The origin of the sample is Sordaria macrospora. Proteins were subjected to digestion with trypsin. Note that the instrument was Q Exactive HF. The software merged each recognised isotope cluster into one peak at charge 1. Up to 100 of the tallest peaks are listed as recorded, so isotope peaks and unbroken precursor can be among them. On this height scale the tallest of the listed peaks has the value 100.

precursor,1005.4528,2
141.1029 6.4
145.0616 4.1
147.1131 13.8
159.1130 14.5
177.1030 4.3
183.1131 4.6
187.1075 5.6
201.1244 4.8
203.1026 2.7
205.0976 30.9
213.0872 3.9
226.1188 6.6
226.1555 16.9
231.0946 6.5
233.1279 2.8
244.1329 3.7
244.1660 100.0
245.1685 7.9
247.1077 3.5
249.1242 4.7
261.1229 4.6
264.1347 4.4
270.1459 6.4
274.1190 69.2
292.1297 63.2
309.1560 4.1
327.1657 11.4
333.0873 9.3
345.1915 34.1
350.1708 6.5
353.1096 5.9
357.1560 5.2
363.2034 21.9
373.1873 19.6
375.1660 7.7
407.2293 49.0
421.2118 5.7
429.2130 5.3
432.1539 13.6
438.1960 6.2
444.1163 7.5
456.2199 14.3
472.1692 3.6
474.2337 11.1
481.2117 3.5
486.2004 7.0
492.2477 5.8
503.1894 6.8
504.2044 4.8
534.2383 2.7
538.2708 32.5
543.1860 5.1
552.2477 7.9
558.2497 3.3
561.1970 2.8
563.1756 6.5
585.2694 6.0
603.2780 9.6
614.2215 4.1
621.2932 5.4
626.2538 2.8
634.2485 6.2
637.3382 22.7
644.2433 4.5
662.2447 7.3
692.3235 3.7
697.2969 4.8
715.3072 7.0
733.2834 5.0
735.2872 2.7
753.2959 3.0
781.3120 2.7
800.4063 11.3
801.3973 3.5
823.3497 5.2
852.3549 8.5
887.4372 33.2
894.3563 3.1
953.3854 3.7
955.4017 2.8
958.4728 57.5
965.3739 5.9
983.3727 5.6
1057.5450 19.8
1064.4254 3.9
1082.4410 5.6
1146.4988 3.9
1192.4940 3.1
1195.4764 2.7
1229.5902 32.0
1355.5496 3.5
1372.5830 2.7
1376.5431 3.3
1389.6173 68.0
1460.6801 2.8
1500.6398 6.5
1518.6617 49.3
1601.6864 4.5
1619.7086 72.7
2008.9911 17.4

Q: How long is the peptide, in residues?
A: Length: 17 residues.

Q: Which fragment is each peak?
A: GS internal at 145.06, y1 at 147.11, SV-CO internal at 159.11, a2 at 177.10, VT-H2O internal at 183.11, SV internal at 187.11, VT internal at 201.12, b2 at 205.10, y2-H2O at 226.16, YP-CO internal at 233.13, y2 at 244.17, y2 13C at 245.17, YP internal at 261.12, a3 at 264.13, b3-H2O at 274.12, b3 at 292.13, C(cam)D(cam) internal at 333.09, SYV internal at 350.17, b4-H2O at 373.19, y3 at 407.23, VASY internal at 421.21, C(cam)D(cam)V internal at 432.15, b5-H2O at 474.23, SYVM internal at 481.21, b5 at 492.25, C(cam)D(cam)VA internal at 503.19, y4 at 538.27, EC(cam)D(cam)V internal at 561.20, TEC(cam)D(cam) internal at 563.18, b6-H2O at 603.28, b6 at 621.29, y5 at 637.34, b7 at 781.31, y6 at 800.41, y7 at 887.44, y8 at 958.47, y9 at 1057.55, b11-H2O at 1192.49, y10 at 1229.59, b12-H2O at 1355.55, y11-NH3 at 1372.58, y11 at 1389.62, y12-H2O at 1500.64, y12 at 1518.66, y13-H2O at 1601.69, y13 at 1619.71

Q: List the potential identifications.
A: FGSVTEC(cam)D(cam)VASYVMYPK - 0.90

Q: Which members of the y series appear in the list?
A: y1, y2, y3, y4, y5, y6, y7, y8, y9, y10, y11, y12 and y13.

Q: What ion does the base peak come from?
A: The annotation at m/z 244.1660 is y2, which stands for the last 2 residues (PK), charge 1+.